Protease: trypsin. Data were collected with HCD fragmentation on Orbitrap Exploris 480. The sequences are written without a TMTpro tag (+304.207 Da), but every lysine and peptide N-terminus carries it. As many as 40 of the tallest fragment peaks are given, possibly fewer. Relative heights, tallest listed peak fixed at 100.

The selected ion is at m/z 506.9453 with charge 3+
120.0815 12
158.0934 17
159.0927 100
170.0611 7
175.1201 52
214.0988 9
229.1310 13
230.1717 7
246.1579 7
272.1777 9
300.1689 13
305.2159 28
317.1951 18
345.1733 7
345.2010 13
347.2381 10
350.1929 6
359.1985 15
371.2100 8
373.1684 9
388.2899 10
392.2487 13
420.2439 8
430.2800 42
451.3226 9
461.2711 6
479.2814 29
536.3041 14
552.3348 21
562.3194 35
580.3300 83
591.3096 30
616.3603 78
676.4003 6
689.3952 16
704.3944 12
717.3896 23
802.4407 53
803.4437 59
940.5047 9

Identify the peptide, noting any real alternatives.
{"SSTHWWLAAR": 0.99}

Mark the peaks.
175.12 [y1 +R], 246.16 [y2 +A], 317.20 [y3 +A], 430.28 [y4 +L], 616.36 [y5 +W], 802.44 [y6 +W], 392.25 [b1 +S], 479.28 [b2 +S], 580.33 [b3 +T], 717.39 [b4 +H], 359.20 [b4^2], 158.09 [y1-17], 229.13 [y2-17], 300.17 [y3-17], 461.27 [b2-18], 562.32 [b3-18], 350.19 [b4-18^2], 552.33 [a3], 689.40 [a4], 345.17 [internal WW-28], 371.21 [internal WLA], 373.17 [internal WW], 159.09 [Imm-W], 305.22 [intact tag]

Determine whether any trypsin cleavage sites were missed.
It has none.

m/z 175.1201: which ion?
At m/z 175.1201 the ion is y1, which denotes the last residue (R), charge 1+.